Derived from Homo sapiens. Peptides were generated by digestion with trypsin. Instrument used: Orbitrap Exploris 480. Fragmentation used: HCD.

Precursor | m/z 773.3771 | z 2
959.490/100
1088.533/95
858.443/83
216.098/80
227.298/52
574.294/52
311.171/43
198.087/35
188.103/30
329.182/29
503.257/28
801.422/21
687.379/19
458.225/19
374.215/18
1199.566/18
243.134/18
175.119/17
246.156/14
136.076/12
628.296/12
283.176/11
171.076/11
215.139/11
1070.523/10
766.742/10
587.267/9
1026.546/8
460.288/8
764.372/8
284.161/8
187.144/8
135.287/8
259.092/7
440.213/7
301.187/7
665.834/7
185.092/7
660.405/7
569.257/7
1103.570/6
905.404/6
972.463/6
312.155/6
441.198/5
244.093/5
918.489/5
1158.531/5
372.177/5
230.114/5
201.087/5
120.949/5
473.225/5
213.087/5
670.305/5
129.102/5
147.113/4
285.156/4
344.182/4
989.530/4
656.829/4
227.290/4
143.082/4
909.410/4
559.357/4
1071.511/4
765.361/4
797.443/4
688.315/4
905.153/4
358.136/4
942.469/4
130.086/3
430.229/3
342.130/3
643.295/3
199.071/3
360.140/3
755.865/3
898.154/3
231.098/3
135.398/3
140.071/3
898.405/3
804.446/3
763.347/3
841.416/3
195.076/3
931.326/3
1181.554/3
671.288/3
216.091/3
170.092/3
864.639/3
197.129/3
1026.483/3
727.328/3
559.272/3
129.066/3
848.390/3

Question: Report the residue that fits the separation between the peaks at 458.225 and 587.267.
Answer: The gap is 129.042, which matches glutamate (E), residue mass 129.043.

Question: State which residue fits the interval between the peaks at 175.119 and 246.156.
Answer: Peak-to-peak difference 71.037; matches alanine (A), residue mass 71.037.

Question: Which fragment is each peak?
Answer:
175.12	y1
246.16	y2
374.22	y3
503.26	y4
574.29	y5
687.38	y6
801.42	y7
858.44	y8
959.49	y9
1088.53	y10
665.83	y12(2+)
216.10	b2
329.18	b3
458.23	b4
587.27	b5
688.32	b6
972.46	b9
841.42	y8-17
942.47	y9-17
1070.52	y10-18
1071.51	y10-17
1199.57	y11-18
656.83	y12-18(2+)
198.09	b2-18
199.07	b2-17
311.17	b3-18
312.16	b3-17
440.21	b4-18
441.20	b4-17
569.26	b5-18
670.31	b6-18
671.29	b6-17
727.33	b7-18
1026.48	b10-17
188.10	a2
301.19	a3
430.23	a4
559.27	a5
764.37	parent-18(2+)
187.14	internal TI-28
197.13	internal TI-18
201.09	internal AE
213.09	internal ET-18
215.14	internal TI
231.10	internal ET
243.13	internal IE
259.09	internal EE
285.16	internal GNL
342.13	internal EET-18
344.18	internal TIE
360.14	internal EET
372.18	internal IEE
473.23	internal TIEE

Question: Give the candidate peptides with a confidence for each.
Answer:
1. NTIEETGNLAEQAR | 99%

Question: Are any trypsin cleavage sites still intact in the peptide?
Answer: No site was missed.

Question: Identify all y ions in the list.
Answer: y1, y2, y3, y4, y5, y6, y7, y8, y9, y10 and y12.

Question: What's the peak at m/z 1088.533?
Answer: m/z 1088.533 represents y10, namely the last 10 residues (ETGNLAEQAR), charge 1+.